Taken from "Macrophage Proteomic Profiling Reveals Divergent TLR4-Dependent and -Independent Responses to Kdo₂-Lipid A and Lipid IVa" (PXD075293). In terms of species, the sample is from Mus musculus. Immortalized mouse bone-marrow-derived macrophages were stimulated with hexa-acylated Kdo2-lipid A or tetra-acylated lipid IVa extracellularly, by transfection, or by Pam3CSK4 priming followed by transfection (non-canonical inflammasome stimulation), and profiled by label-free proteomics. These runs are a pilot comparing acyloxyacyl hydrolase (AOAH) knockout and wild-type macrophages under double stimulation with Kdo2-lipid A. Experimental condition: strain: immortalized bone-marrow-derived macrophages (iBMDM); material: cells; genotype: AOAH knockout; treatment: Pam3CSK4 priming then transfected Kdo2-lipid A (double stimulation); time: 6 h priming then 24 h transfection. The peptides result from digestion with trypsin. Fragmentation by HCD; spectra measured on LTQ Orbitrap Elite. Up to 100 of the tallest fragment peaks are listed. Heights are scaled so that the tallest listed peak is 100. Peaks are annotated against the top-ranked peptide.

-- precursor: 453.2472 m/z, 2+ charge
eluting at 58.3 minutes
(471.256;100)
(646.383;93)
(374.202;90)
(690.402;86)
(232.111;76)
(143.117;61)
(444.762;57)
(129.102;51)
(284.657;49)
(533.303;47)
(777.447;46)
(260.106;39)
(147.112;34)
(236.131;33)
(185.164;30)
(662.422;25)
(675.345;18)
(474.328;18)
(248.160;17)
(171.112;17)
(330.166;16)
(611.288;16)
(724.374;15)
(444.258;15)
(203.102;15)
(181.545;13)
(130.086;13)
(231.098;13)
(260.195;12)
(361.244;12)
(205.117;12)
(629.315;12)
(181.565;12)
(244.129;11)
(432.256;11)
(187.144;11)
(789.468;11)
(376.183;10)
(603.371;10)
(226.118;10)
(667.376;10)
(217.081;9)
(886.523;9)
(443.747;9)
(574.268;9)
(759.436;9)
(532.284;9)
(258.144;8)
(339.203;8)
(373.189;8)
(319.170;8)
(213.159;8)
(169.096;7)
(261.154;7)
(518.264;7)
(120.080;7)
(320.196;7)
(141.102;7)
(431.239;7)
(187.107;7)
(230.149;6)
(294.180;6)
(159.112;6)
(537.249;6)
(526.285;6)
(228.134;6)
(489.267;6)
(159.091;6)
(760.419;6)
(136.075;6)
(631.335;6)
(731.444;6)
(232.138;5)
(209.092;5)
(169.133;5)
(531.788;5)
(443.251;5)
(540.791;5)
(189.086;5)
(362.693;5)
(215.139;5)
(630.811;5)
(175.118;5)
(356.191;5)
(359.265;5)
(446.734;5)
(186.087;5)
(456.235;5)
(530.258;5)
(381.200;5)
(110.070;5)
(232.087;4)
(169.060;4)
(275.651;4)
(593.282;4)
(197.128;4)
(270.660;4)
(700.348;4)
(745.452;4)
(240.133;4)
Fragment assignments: y1 +R at 175.118; y2 +G at 232.138; y3 +S at 319.170; y4 +I at 432.256; y5 +T at 533.303; y6 +I at 646.383; y7 +V at 745.452; b2 +C(+57.02)V at 260.106; b3 +I at 373.189; y5-H2O 2+ at 258.144; a2 at 232.111
Top candidate: C(+57.02)VITISGR 99%
Precursor error: -0.2 ppm
Bonds covered: 7 of 7
Measured neutral mass: 904.480 Da
Cleavage: one end was not made by the enzyme
Stretches of unproven order: none